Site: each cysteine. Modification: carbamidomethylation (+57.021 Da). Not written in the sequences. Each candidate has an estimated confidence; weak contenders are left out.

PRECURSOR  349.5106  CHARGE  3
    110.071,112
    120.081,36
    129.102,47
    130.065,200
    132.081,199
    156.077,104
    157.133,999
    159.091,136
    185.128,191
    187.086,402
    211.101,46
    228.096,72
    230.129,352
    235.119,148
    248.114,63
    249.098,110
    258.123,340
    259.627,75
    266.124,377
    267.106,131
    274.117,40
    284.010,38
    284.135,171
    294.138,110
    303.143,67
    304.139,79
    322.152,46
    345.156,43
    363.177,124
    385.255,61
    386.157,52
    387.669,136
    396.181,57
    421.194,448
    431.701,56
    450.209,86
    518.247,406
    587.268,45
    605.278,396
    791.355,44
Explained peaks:
156.077: y1+ +H
284.135: y2+ +Q
421.194: y3+ +H
211.101: y3++
518.247: y4+ +P
259.627: y4++
605.278: y5+ +S
303.143: y5++
791.355: y6+ +W
396.181: y6++
431.701: y7++ +A
185.128: b2+ +AI
266.124: y2-H2O+
267.106: y2-NH3+
587.268: y5-H2O+
294.138: y5-H2O++
387.669: y6-NH3++
157.133: a2+
230.129: AW-CO internal
235.119: PH internal
258.123: AW internal
274.117: WS internal
304.139: SPH-H2O internal
322.152: SPH internal
345.156: AWS internal
363.177: PHQ internal
450.209: SPHQ internal
110.071: imm(H)
159.091: imm(W)
Potential peptides: {"AIAWSPHQH": "99%"}
Mods: none
Formula: C48H67N15O12
Monoisotopic mass: 1045.5094 Da
Precursor error: +0.6 ppm
Share of listed intensity explained: 81%
Backbone bonds with an ion: 7 of 8
Protein match: Fizzy-related protein homolog (FZR1, Q9UM11)
Precursor neutral mass: 1045.510 Da

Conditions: Sample origin: Homo sapiens. Fragmentation method: HCD.